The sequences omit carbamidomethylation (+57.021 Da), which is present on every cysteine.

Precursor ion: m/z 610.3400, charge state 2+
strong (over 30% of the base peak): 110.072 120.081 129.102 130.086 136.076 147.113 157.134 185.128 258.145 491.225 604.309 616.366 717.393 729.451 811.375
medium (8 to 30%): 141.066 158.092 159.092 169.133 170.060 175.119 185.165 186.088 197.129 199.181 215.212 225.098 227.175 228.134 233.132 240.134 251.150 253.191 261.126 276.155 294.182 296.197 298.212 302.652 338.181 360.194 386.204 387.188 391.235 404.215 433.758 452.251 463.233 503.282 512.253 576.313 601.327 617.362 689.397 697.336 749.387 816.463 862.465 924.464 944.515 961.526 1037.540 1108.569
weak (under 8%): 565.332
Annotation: 147.11 -> y1, 276.16 -> y2, 404.22 -> y3, 503.28 -> y4, 616.37 -> y5, 729.45 -> y6, 433.76 -> y7++, 491.23 -> b4, 604.31 -> b5, 717.39 -> b6, 816.46 -> b7, 944.52 -> b8, 129.10 -> y1-H2O, 130.09 -> y1-NH3, 258.15 -> y2-H2O, 386.20 -> y3-H2O, 387.19 -> y3-NH3, 197.13 -> a2, 463.23 -> a4, 576.31 -> a5, 689.40 -> a6, 601.33 -> prec-H2O++, 199.18 -> int LI-CO, 227.18 -> int LI, 228.13 -> int VQ, 251.15 -> int HL, 110.07 -> imm H
Proposed peptide: (-17.03)-QLEHLIVQEK
ID confidence: near certain, 99%
Mods: cyclisation to pyroglutamate on the N-terminus | Calculated monoisotopic mass: 1218.6608 Da | Error: +3.8 ppm | Bond coverage: 7 of 9 | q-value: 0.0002 | Taxon: Brachypodium distachyon | Measured neutral mass: 1218.665 Da

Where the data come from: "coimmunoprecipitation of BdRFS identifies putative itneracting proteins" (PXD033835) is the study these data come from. The sample was taken from Brachypodium distachyon. Sample details: material: leaf; health: healthy; extract: co-immunoprecipitation eluate, in-gel trypsin digest. Enzyme: trypsin. Acquisition: HCD on Q Exactive HF.